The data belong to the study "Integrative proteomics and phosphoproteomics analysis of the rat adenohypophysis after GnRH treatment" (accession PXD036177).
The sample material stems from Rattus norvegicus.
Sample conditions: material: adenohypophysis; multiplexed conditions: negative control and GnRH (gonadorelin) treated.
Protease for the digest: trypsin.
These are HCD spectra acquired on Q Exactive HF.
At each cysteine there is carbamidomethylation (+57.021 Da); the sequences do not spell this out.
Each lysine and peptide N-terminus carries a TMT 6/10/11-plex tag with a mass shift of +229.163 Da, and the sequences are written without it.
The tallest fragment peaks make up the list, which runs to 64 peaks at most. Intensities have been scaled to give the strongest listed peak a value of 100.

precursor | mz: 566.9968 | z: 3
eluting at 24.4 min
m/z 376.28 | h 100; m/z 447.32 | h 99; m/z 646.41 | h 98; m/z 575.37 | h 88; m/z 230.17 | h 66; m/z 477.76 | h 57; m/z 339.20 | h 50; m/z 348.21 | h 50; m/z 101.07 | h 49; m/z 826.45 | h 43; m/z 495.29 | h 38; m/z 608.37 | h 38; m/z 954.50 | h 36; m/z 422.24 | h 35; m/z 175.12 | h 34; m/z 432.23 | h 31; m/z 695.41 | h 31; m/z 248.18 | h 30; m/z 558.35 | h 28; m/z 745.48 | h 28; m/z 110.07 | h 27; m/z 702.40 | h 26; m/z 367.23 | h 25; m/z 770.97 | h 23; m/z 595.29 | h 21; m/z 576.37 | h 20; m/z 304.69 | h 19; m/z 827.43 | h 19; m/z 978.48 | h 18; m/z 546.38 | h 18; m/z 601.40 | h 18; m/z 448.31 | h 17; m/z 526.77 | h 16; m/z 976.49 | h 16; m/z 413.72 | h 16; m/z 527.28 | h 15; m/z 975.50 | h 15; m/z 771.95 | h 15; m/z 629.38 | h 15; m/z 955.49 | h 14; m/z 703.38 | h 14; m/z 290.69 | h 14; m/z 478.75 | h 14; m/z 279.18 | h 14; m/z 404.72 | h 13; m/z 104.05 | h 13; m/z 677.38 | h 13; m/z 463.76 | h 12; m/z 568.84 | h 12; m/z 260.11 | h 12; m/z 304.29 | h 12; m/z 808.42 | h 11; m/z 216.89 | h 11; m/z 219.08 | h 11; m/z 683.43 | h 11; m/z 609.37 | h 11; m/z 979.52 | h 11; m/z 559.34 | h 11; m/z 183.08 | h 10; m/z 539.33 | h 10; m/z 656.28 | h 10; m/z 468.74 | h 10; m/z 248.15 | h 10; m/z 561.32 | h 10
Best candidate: HQISMQVAQAK
Assignment confidence: high
Modified residues: only the fixed ones
Formula: C68[13C]8H129N19[15N]2O20S
Calculated monoisotopic mass: 1697.9653 Da
Precursor mass error: +1.9 ppm
Explained intensity: 66%
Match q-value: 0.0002
Protein match: 1-acyl-sn-glycerol-3-phosphate acyltransferase delta (Agpat4, Q924S1)
Position in protein: 185-195
Organism: Rattus norvegicus
Precursor neutral mass: 1697.969 Da
Marked peaks:
m/z 376.28: y1
m/z 447.32: y2
m/z 646.41: y4
m/z 575.37: y3
m/z 230.17: whole tag
m/z 477.76: b6^2
m/z 339.20: b4-H2O^2
m/z 348.21: b4^2
m/z 101.07: immonium Q
m/z 826.45: b5
m/z 495.29: b2
m/z 608.37: b3
m/z 954.50: b6
m/z 695.41: b4
m/z 558.35: y3-NH3
m/z 745.48: y5
m/z 110.07: immonium H
m/z 367.23: b1
m/z 304.69: b3^2
m/z 413.72: b5^2
m/z 527.28: b7^2
m/z 629.38: y4-NH3
m/z 404.72: b5-H2O^2
m/z 104.05: immonium M
m/z 260.11: int. MQ
m/z 808.42: b5-H2O
m/z 219.08: int. SM
m/z 468.74: b6-H2O^2
m/z 248.15: b2^2
m/z 561.32: parent-NH3^3